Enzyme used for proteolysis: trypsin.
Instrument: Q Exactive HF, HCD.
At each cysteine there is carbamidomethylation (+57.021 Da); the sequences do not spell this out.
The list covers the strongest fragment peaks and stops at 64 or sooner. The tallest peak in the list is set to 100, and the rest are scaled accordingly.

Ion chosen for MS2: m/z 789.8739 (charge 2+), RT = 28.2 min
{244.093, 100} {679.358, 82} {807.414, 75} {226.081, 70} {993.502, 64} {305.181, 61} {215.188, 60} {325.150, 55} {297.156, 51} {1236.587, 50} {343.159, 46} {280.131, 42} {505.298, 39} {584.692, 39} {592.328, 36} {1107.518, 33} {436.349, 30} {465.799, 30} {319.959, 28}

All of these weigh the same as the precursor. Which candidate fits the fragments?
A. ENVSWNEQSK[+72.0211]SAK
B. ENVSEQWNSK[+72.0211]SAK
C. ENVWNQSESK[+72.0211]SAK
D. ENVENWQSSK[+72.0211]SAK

Candidate D. Series b and y, matched ions: 6 for A, 6 for B, 6 for C and 9 for D.

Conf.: high
Matched peaks: 305.18 = y3; 505.30 = y4; 592.33 = y5; 679.36 = y6; 807.41 = y7; 993.50 = y8; 1236.59 = y10; 244.09 = b2; 343.16 = b3; 226.08 = b2-H2O; 325.15 = b3-H2O